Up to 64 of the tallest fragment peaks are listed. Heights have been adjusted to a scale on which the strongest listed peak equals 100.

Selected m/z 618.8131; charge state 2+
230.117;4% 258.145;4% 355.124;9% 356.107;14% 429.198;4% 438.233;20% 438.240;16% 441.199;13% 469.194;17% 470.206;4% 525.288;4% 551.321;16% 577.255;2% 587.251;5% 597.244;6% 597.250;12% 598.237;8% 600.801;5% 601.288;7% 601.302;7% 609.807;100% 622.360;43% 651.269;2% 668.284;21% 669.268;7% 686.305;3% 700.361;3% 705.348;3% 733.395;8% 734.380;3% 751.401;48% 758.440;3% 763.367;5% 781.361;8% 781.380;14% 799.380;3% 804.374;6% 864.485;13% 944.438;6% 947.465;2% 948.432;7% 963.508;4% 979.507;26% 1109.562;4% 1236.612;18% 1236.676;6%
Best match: QEDLEALYQK
Match probability: 0.99
Chemical formula: C54H85N13O20 | Monoisotopic mass: 1235.6034 Da | Intensity explained: 78% | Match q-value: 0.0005 | Neutral mass: 1235.612 Da
Assigned peaks: 438.233 -> y3 +YQK, 551.321 -> y4 +L, 622.360 -> y5 +A, 751.401 -> y6 +E, 864.485 -> y7 +L, 979.507 -> y8 +D, 686.305 -> b6, 799.380 -> b7 +L, 258.145 -> y2-NH3, 733.395 -> y6-H2O, 734.380 -> y6-NH3, 355.124 -> b3-H2O, 356.107 -> b3-NH3, 469.194 -> b4-NH3, 597.250 -> b5-H2O, 598.237 -> b5-NH3, 668.284 -> b6-H2O, 669.268 -> b6-NH3, 781.380 -> b7-H2O, 944.438 -> b8-H2O, 230.117 -> a2, 609.807 -> parent-H2O²⁺, 1236.612 -> parent, 429.198 -> int DLEA

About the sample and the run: For digestion, trypsin was used. MS instrument: timsTOF HT.